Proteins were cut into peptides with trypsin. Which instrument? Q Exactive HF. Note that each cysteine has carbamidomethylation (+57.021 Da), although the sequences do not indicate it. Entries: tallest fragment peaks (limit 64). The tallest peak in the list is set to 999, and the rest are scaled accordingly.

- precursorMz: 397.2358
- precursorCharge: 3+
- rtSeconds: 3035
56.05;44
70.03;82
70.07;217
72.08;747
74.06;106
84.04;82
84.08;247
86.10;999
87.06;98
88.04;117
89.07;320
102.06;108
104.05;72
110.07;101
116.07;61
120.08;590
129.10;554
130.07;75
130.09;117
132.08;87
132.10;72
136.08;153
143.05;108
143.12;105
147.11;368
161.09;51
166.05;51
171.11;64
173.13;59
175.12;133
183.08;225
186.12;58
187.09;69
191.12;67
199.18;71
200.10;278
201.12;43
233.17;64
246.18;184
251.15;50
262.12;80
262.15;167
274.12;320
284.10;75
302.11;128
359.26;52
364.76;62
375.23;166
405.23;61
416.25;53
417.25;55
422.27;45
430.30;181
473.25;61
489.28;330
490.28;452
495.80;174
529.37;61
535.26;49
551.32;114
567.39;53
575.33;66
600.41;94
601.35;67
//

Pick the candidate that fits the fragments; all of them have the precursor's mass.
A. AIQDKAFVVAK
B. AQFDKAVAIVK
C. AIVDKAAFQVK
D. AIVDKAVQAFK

AQFDKAVAIVK, listed as B. The number of matched b and y ions is 2 for A, 11 for B, 3 for C and 2 for D.

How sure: confident
Interpreted peaks: 86.10 is imm L/I, 72.08 is imm V, 120.08 is imm F, 129.10 is y1-18, 147.11 is y1, 200.10 is b2, 84.08 is imm K-17, 183.08 is b2-17, 246.18 is y2, 430.30 is y4, 495.80 is y9^2, 88.04 is imm D, 130.09 is y1-17, 551.32 is y10-17^2, 74.06 is y1^2, 143.12 is int(AV-28), 600.41 is y6, 84.04 is imm Q-17, 171.11 is int(AV), 364.76 is y7^2, 529.37 is y5, 359.26 is y3, 422.27 is y8^2